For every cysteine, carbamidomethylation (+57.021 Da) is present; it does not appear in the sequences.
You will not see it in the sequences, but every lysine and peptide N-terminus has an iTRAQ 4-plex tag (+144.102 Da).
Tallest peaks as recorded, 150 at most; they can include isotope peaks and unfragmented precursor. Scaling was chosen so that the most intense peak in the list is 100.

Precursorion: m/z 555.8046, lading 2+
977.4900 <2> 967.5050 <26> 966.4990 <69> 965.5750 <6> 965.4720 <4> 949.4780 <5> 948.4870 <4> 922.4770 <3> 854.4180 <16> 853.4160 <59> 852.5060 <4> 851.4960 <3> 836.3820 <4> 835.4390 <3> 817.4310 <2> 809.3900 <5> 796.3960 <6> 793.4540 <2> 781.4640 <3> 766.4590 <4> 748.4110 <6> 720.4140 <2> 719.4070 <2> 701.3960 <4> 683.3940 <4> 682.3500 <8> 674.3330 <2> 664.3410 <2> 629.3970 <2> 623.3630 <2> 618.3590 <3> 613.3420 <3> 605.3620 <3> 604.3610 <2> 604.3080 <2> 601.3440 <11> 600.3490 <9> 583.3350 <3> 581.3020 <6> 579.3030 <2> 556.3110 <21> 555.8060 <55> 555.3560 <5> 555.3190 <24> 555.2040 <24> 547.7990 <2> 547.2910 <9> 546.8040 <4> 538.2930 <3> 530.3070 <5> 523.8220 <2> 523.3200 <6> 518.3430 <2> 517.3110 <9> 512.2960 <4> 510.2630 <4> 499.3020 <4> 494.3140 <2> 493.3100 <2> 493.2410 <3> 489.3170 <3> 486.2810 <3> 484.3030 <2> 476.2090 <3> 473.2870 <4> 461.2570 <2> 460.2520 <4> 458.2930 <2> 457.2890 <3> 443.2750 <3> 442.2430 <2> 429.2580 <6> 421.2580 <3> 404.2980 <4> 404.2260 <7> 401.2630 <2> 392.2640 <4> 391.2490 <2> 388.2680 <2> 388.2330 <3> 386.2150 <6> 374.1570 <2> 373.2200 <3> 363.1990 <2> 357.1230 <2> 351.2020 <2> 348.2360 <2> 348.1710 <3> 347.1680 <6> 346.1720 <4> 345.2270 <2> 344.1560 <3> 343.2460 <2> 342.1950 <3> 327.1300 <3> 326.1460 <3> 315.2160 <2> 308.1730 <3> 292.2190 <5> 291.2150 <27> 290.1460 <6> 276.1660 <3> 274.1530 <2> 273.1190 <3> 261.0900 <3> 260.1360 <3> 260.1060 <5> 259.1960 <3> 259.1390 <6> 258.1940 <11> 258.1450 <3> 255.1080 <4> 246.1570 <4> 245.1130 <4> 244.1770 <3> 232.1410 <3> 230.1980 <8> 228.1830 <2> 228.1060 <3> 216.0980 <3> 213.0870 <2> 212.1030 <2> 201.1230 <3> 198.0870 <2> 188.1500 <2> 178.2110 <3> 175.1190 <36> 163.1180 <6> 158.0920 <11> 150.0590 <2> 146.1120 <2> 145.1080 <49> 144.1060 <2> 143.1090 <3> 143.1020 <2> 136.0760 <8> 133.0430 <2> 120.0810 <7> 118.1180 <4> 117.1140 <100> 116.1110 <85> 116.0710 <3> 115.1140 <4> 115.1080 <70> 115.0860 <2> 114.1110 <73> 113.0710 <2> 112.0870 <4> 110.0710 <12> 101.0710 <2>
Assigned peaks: 175.1190 y1 +R; 276.1660 y2 +T; 363.1990 y3 +S; 510.2630 y4 +F; 581.3020 y5 +A; 682.3500 y6 +T; 796.3960 y7 +N; 853.4160 y8 +G; 258.1940 b1 +I; 315.2160 b2 +G; 429.2580 b3 +N; 530.3070 b4 +T; 601.3440 b5 +A; 748.4110 b6 +F; 835.4390 b7 +S; 158.0920 y1-NH3; 259.1390 y2-NH3; 346.1720 y3-NH3; 493.2410 y4-NH3; 664.3410 y6-H2O; 836.3820 y8-NH3; 512.2960 b4-H2O; 583.3350 b5-H2O; 817.4310 b7-H2O; 230.1980 a1; 401.2630 a3; 720.4140 a6; 546.8040 prec-H2O 2+; 547.2910 prec-NH3 2+; 555.8060 prec 2+; 255.1080 int(GNT-H2O); 273.1190 int(GNT); 344.1560 int(GNTA); 112.0870 Imm-R-NH3; 120.0810 Imm-F; 145.1080 intact tag; 114.1110 tag reporter; 115.1080 tag reporter; 115.1140 tag reporter; 116.1110 tag reporter; 117.1140 tag reporter; 118.1180 tag reporter isotope; 146.1120 intact tag isotope; 259.1960 b1 isotope; 556.3110 prec 2+ isotope; 854.4180 y8 isotope
Interpretation: IGNTAFSTR, probability 99%
Chemical formula: C45[13C]3H79N14[15N]O15
Theoretical neutral mass: 1109.5951 Da
Mass error: -0.4 ppm
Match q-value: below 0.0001
Protein: Peptide-N(4)-(N-acetyl-beta-glucosaminyl)asparagine amidase (Ngly1, Q9JI78)
Residues whose order the peaks leave open: none

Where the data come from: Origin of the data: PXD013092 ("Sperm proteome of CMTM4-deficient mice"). The sample analysed here came from Mus musculus. The sample: material: sperm; itraq mix: Cmtm4 knockout and wild type. The sample was digested using trypsin. The mass spectrometer was Q Exactive.